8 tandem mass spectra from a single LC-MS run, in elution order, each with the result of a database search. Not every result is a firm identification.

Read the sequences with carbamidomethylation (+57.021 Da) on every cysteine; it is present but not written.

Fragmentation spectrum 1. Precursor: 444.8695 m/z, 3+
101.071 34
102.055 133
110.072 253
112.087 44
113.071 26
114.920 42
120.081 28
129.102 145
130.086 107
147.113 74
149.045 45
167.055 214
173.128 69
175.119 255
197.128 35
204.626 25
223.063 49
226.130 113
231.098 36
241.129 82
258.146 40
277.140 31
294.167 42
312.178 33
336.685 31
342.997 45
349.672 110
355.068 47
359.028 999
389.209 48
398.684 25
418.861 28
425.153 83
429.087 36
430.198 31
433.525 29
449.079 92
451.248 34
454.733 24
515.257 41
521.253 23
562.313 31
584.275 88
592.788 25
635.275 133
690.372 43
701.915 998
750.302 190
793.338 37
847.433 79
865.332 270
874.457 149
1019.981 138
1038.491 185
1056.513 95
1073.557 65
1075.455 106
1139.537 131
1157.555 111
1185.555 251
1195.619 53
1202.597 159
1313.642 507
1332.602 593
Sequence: TRFDDDDHRR
Match probability: 90%
Mods: none
Mass error: -7.5 ppm
Cleavages seen: 5 of 9
Fragment ions: y1 +R (175.12); y5^2 (349.67); y8 +FDD (1075.46); b5 (635.28); b6 +D (750.30); b7 +D (865.33); y3-NH3 (451.25); y3-NH3^2 (226.13); b2-NH3 (241.13); prec (1332.60); imm. H (110.07); imm. R-NH3 (112.09); imm. F (120.08)

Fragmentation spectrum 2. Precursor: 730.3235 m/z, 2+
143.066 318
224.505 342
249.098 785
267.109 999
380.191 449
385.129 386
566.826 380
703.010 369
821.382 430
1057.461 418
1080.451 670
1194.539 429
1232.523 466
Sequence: EHLGQGSSQEMEK
Match probability: 60%
Fragment ions: y10 (1080.45); b2 +EH (267.11); b3 +L (380.19); b2-H2O (249.10)

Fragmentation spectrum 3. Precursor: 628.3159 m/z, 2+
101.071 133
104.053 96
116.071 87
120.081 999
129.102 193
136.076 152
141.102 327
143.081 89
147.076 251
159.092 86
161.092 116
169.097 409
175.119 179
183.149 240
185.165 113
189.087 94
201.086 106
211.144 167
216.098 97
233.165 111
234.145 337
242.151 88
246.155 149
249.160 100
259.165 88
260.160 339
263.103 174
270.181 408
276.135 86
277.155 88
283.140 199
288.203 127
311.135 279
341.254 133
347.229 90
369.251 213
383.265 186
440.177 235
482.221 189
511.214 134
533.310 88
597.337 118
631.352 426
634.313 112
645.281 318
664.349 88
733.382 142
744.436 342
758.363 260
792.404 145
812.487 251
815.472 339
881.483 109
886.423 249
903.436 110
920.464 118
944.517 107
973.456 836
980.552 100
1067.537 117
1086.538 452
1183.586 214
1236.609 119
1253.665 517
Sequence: FDFLVANSQSK
Match probability: 80%
Fragment ions: y2 +SK (234.15); y6 (634.31); y7 +V (733.38); b2 +FD (263.10); y1-H2O (129.10); imm. Q (101.07); imm. F (120.08)

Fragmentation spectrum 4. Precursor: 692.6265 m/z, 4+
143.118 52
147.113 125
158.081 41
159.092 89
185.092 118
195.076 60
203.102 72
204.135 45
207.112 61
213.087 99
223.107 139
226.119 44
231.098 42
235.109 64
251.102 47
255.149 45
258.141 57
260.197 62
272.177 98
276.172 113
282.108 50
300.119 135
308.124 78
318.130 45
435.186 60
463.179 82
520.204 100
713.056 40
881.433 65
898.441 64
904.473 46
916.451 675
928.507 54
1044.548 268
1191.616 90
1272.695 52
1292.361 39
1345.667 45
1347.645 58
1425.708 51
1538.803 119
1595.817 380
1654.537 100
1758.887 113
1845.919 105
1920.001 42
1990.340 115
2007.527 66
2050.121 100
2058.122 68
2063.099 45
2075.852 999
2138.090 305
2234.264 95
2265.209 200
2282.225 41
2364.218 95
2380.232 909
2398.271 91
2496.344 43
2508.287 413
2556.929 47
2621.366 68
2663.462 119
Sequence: DRFCQLLWRPRPPTLLSQDQIK
Match probability: 80%
Fragment ions: y1 +K (147.11); y2 +I (260.20); y20 (2496.34); b16 (2050.12); b17^3 +S (713.06); b18 +Q (2265.21); b19 +D (2380.23); b20 +Q (2508.29); b21 +I (2621.37); b15-NH3 (1920.00); imm. W (159.09)
Probably mixed in: ETSYGLSFFKPQPGNFEK, charge 3, m/z 692.67; its peaks: b2 (231.10); b3 (318.13); y8 (916.45); y9 (1044.55); y10 (1191.62); y12 (1425.71); y13 (1538.80); y14 (1595.82); y15 (1758.89); y16 (1845.92)

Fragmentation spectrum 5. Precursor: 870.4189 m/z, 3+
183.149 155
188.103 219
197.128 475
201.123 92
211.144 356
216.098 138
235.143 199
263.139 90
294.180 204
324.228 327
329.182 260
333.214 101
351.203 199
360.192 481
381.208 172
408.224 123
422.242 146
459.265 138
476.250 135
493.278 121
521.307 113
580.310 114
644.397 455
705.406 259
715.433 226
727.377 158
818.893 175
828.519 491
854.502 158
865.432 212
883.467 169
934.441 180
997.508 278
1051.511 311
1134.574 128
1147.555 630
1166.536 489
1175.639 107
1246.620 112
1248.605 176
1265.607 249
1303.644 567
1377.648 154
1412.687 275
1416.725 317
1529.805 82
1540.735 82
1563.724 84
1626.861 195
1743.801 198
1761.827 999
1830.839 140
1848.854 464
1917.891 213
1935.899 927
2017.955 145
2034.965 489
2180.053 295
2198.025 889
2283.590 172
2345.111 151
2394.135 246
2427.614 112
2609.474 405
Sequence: NTPVYVSSPTWENHNGVFSAAGFK
Match probability: 99%
Mods: none
Mass error: +0.1 ppm
Cleavages seen: 18 of 23
Fragment ions: y2 +FK (294.18); y3 +G (351.20); y4 +A (422.24); y5 +A (493.28); y6 +S (580.31); y7 +F (727.38); y9 +GV (883.47); y10 +N (997.51); y11 +H (1134.57); y12 +N (1248.61); y13 +E (1377.65); y14 +W (1563.72); y16 +PT (1761.83); y17 +S (1848.85); y18 +S (1935.90); y19 +V (2034.97); y20 +Y (2198.03); y22 +PV (2394.14); b2 +NT (216.10); y5-NH3 (476.25); y16-H2O (1743.80); y17-H2O (1830.84); y18-H2O (1917.89); y19-NH3 (2017.96); y20-H2O (2180.05); a2 (188.10); internal PV (197.13); internal VY-CO (235.14); internal VY (263.14); internal PVY (360.19)
Probably mixed in: IPIIGVGGVSSGQDALEK, charge 2, m/z 870.48; its peaks: b2 (211.14); b3 (324.23); y9 (934.44); y12 (1147.56); y13 (1246.62); y14 (1303.64); y15 (1416.73); y17 (1626.86)

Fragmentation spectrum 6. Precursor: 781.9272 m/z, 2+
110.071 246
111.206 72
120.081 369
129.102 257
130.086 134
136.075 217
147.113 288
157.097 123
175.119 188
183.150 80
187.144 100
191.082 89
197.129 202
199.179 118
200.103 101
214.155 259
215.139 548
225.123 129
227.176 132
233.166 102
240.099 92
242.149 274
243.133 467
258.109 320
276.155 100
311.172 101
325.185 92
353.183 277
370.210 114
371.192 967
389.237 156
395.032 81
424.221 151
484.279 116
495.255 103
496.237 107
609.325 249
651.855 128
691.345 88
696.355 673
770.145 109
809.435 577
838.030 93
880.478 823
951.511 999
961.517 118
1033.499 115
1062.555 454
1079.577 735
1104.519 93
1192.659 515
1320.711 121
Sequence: LEQLQAALSGYLEK
Match probability: 99%
Mods: none
Mass error: +3.0 ppm
Cleavages seen: 11 of 13
Fragment ions: y1 +K (147.11); y2 +E (276.16); y3 +L (389.24); y5 +GY (609.33); y6 +S (696.36); y7 +L (809.44); y8 +A (880.48); y9 +A (951.51); y10 +Q (1079.58); y11 +L (1192.66); y12 +Q (1320.71); b2 +LE (243.13); b3 +Q (371.19); b4 +L (484.28); y1-H2O (129.10); y1-NH3 (130.09); y10-NH3 (1062.56); y12-H2O^2 (651.86); b2-H2O (225.12); b3-H2O (353.18); a2 (215.14); internal QA (200.10); internal QL-CO (214.16); internal EQ-H2O (240.10); internal QL (242.15); internal EQ (258.11); internal QLQ (370.21); imm. Y (136.08)

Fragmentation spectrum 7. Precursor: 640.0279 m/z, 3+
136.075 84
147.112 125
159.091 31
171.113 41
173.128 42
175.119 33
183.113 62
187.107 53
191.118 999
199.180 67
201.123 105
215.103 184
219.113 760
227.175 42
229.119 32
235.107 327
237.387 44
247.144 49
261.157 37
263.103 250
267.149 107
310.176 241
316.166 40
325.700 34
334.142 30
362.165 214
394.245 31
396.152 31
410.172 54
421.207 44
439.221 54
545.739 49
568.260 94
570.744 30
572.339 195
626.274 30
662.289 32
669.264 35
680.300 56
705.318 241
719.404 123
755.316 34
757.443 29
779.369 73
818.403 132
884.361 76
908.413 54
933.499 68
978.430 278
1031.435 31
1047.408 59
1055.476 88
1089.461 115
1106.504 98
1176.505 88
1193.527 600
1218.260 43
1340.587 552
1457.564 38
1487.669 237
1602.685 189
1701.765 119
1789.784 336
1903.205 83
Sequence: EVTVKPFAIDVFPITNK
Match probability: 90%
Mods: none
Mass error: +0.4 ppm
Cleavages seen: 6 of 16
Fragment ions: y1 +K (147.11); y2 +N (261.16); y5 +PIT (572.34); y6 +F (719.40); y8 +DV (933.50); b2 +EV (229.12); a2 (201.12)
Probably mixed in: AFVDFFSQCLHEEYK, charge 3, m/z 640.63; its peaks: b2 (219.11); y2 (310.18); y4 (568.26); y5 (705.32); y6 (818.40); y7 (978.43); y9 (1193.53); y10 (1340.59); y12 (1602.69)

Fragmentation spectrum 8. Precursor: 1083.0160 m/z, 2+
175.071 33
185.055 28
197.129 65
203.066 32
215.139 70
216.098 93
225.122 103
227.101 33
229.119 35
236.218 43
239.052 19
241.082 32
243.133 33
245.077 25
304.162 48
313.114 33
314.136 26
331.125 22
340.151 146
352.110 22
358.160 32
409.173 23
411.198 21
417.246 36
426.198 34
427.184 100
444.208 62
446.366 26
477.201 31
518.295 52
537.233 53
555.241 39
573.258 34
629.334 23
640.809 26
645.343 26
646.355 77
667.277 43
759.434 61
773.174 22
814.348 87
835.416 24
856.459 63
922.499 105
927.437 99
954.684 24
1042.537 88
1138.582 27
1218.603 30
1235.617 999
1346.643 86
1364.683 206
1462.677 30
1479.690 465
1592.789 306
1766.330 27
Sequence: ELDSQLDEPSEYIQTLER
Match probability: 99%
Mods: none
Mass error: +0.1 ppm
Cleavages seen: 13 of 17
Fragment ions: y2 +ER (304.16); y3 +L (417.25); y4 +T (518.30); y5 +Q (646.36); y6 +I (759.43); y7 +Y (922.50); y9 +SE (1138.58); y10 +P (1235.62); y11 +E (1364.68); y12 +D (1479.69); y13 +L (1592.79); b2 +EL (243.13); b3 +D (358.16); b5 +SQ (573.26); y5-NH3 (629.33); y10-NH3 (1218.60); y11-H2O (1346.64); y12-NH3 (1462.68); b2-H2O (225.12); b3-H2O (340.15); b4-H2O (427.18); b5-H2O (555.24); a2 (215.14); internal DS-CO (175.07); internal DS-H2O (185.06); internal DS (203.07); internal SQ (216.10); internal EP (227.10); internal LD (229.12); internal DE (245.08); internal DSQ-H2O (313.11); internal EPS (314.14); internal DSQ (331.13); internal LDSQ (444.21); internal PSEY (477.20)

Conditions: Sample species: Rattus norvegicus. The sample was digested using trypsin. Instrument of acquisition: Q Exactive.